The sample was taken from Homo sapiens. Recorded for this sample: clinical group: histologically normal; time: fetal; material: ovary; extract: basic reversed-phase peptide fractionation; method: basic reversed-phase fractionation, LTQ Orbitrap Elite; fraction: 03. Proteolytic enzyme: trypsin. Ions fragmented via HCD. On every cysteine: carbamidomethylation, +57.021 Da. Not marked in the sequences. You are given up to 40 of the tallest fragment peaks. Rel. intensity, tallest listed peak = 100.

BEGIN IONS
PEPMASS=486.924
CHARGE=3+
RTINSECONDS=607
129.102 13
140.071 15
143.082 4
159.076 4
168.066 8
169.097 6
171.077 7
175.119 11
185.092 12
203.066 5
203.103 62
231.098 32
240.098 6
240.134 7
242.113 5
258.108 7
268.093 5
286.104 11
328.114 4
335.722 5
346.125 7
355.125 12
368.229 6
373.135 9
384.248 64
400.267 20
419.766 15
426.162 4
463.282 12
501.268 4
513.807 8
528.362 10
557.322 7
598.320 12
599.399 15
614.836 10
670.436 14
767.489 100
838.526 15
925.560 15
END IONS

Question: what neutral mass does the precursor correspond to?
1457.750 Da, where the mass equals 3 times (m/z − 1.00728).

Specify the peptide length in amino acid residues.
The peptide has 14 residues.

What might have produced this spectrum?
TEN(+0.98)STSAPAAKPKR (0.99)

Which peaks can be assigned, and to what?
| m/z | ion |
|---|---|
| 767.489 | y_7 |
| 384.248 | y_7^2 |
| 203.103 | a_2 |
| 231.098 | b_2 |
| 400.267 | y_3 |
| 925.560 | y_9 |
| 419.766 | y_8^2 |
| 599.399 | y_5 |
| 838.526 | y_8 |
| 670.436 | y_6 |
| 463.282 | y_9^2 |
| 175.119 | y_1 |
| 614.836 | y_12^2 |
| 528.362 | y_4 |
| 513.807 | y_10^2 |
| 557.322 | y_11^2 |
| 346.125 | b_3 |
| 240.134 | internal APA |
| 368.229 | internal PAAK |
| 169.097 | internal AP |
| 335.722 | y_6^2 |
| 203.066 | internal N(+0.98)S |
| 159.076 | internal SA |
| 328.114 | b_3-H2O |
| 143.082 | internal AA |

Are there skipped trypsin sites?
Cleavage did not occur after K13; the total is 1.